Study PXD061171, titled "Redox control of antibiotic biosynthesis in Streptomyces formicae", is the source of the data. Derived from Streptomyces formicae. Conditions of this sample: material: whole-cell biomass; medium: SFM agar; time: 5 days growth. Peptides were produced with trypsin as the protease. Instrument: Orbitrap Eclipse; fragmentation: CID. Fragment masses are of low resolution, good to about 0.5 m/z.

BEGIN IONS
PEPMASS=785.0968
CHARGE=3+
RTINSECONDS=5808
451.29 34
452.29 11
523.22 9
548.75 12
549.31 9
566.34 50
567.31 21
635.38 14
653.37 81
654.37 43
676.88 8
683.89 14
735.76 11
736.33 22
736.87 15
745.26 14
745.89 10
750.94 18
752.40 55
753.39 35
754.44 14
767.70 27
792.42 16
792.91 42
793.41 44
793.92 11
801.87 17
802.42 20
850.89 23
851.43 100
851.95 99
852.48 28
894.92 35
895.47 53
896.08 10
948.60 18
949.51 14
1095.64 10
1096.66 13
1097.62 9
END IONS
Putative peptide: (tmtpro)-ADGVTTVFYETLVSDK(tmtpro)
Probability correct: 0.99
PTMs: a TMTpro tag on the N-terminus and a TMTpro tag on K16
Error: -1.0 ppm
Peak annotations:
ion	m/z
y_1	451.29
y_2	566.34
y_3	653.37
y_4	752.40
b_12^2	801.87
b_13^2	851.43
b_14^2	894.92
y_2-NH3	549.31
y_3-H2O	635.38
b_12-H2O^2	792.42
b_8^2 or y_7^2	548.75
b_7 or y_6-H2O	948.60
y_7 or b_8	1095.64
y_1 M+1	452.29
y_2 M+1	567.31
y_3 M+1	654.37